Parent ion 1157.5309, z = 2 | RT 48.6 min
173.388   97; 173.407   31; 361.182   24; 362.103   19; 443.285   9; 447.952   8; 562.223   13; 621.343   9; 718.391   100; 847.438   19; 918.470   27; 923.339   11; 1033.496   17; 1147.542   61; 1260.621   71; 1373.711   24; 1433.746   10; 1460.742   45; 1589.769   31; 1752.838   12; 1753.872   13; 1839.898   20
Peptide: DDMLSYESLINDAEPFLGER
Match confidence: 0.99
Modifications: none
Elemental formula: C100H152N24O37S
Error: +0.1 ppm
Matched intensity: 75%
Bond coverage: 14 of 19
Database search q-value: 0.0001
Protein: Long-chain-fatty-acid--CoA ligase (FEAC_00250, A0A0D8FY06)
Residues: 143-162
Observed mass: 2313.047 Da
Order not shown by the fragments: D1-M3, F16-L17, G18-R20
Peak identities:
361.182: y3
362.103: b3
562.223: b5
621.343: y5
718.391: y6
847.438: y7
918.470: y8
923.339: b8-H2O
1033.496: y9
1147.542: y10
1260.621: y11
1373.711: y12
1460.742: y13
1589.769: y14
1752.838: y15
1839.898: y16

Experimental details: Sample organism: Ferrimicrobium acidiphilum DSM 19497. The sample: run type: fraction series; strain: DSM 19497; material: cells; fraction: basic reverse phase fraction 09. Digestion was done with trypsin. Fragment spectra were generated by HCD and measured on Orbitrap Fusion.